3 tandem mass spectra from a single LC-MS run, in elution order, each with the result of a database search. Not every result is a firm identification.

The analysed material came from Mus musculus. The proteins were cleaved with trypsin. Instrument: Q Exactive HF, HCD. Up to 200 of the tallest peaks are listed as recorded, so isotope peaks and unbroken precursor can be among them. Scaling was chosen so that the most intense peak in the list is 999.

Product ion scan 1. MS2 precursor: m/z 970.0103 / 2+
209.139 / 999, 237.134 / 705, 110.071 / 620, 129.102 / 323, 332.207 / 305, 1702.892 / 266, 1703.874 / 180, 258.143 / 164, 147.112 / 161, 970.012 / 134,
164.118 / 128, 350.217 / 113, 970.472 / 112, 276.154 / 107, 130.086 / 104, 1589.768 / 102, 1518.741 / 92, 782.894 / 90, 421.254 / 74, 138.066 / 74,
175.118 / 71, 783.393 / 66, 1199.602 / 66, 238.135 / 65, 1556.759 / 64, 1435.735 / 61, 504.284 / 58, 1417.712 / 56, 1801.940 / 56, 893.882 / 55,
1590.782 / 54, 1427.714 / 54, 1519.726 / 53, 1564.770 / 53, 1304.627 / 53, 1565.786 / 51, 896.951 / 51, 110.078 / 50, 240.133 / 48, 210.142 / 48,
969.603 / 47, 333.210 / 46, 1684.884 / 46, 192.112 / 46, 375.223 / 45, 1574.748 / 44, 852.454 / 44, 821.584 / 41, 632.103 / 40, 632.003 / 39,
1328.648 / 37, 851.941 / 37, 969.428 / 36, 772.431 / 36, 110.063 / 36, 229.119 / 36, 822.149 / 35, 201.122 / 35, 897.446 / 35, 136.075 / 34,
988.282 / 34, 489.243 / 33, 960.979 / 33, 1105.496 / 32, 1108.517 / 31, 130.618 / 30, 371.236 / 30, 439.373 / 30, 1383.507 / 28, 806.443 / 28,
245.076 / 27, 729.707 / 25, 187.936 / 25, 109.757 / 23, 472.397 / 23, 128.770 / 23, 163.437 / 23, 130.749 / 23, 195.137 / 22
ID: HVLATLGERLTEDEVEK
Reliability: 0.99
Chemical formula: C83H139N23O30
Mass error: +0.1 ppm
Intensity explained: 67%
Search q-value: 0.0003
Organism: Mus musculus
Peak assignments: y1 at 147.112 | y2 at 276.154 | y3 at 375.223 | y11 at 1304.627 | y12 at 1417.712 | y13 at 1518.741 | y15 at 1702.892 | y15²⁺ at 851.941 | y16 at 1801.940 | b2 at 237.134 | b3 at 350.217 | b4 at 421.254 | b13 at 1435.735 | b14²⁺ at 782.894 | b16²⁺ at 896.951 | y1-H2O at 129.102 | y1-NH3 at 130.086 | y2-H2O at 258.143 | b3-H2O at 332.207 | b5-H2O at 504.284 | a2 at 209.139 | internal EV-CO at 201.122 | internal EV at 229.119 | internal ED at 245.076 | internal RLT at 371.236 | Imm-H at 110.071 | a2 iso1 at 210.142 | b2 iso1 at 238.135 | b3-H2O iso1 at 333.210 | b14²⁺ iso1 at 783.393 | b16²⁺ iso1 at 897.446

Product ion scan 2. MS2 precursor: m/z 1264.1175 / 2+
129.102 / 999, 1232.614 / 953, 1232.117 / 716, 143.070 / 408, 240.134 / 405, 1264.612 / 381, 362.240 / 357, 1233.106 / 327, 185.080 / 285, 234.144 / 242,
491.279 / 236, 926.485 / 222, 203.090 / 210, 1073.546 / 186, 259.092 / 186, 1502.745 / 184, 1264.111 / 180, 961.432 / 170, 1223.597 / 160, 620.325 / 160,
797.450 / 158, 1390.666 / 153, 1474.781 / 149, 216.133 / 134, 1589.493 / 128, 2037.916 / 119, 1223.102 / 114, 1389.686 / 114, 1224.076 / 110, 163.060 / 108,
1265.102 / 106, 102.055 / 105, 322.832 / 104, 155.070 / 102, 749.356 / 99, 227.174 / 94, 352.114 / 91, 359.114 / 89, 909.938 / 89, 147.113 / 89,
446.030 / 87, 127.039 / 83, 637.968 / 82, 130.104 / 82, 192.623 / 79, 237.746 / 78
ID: LLEDRVAEFTTNLM(ox)EEEEKSK
Reliability: 0.99
Chemical formula: C107H175N27O41S
Mass error: +1.8 ppm
Intensity explained: 45%
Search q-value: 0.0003
Organism: Mus musculus
Peak assignments: y1 at 147.113 | y2 at 234.144 | y3 at 362.240 | y4 at 491.279 | y5 at 620.325 | y6 at 749.356 | b2 at 227.174 | b7 at 797.450 | b8 at 926.485 | b9 at 1073.546 | b12 at 1389.686 | b13 at 1502.745 | y1-H2O at 129.102 | y2-H2O at 216.133 | y12-CH4SO at 1390.666 | a13 at 1474.781 | prec²⁺ at 1264.111 | Imm-E at 102.055 | y1-H2O iso1 at 130.104 | prec²⁺ iso1 at 1264.612

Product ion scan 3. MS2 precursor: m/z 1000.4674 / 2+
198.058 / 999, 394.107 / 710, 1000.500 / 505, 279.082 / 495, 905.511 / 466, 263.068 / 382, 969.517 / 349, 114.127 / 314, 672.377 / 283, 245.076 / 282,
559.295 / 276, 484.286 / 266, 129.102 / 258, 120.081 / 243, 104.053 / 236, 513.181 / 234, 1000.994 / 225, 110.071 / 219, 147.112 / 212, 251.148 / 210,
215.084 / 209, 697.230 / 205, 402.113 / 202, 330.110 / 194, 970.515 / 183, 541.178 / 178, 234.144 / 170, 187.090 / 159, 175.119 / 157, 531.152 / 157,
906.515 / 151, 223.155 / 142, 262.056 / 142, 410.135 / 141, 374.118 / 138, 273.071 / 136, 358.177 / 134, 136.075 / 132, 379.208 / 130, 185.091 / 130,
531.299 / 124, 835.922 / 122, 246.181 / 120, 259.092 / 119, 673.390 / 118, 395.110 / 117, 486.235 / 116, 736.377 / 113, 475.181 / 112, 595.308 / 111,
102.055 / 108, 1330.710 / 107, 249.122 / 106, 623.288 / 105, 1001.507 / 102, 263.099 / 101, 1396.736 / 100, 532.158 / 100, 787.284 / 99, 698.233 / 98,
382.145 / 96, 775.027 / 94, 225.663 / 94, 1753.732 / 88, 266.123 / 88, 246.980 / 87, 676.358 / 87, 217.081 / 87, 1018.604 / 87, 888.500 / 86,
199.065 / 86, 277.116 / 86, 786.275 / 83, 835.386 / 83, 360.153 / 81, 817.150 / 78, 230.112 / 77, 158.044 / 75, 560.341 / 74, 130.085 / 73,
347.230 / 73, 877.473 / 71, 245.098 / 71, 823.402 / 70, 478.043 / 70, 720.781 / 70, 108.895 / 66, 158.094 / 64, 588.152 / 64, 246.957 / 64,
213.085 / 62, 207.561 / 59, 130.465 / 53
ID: MM(ox)DFETFLPM(ox)LQHISK
Reliability: 0.70
Could also be: M(ox)MDFETFLPM(ox)LQHISK [0.25]
Organism: Mus musculus
Peak assignments for the first candidate: y1 at 147.112 | y2 at 234.144 | y3 at 347.230 | y4 at 484.286 | y8 at 969.517 | y11 at 1330.710 | b2 at 279.082 | b3 at 394.107 | b4 at 541.178 | y1-H2O at 129.102 | y1-NH3 at 130.085 | y8-CH4SO at 905.511 | y9-CH4SO at 1018.604 | b2-CH4SO at 215.084 | b3-CH4SO at 330.110 | a4 at 513.181 | internal LPM(ox) at 358.177 | internal LQH at 379.208 | internal M(ox)DF at 410.135 | internal PM(ox)LQ at 486.235 | internal PM(ox)LQHI at 736.377 | Imm-E at 102.055 | Imm-M at 104.053 | Imm-H at 110.071 | Imm-F at 120.081 | b3 iso1 at 395.110 | y8-CH4SO iso1 at 906.515 | y8 iso1 at 970.515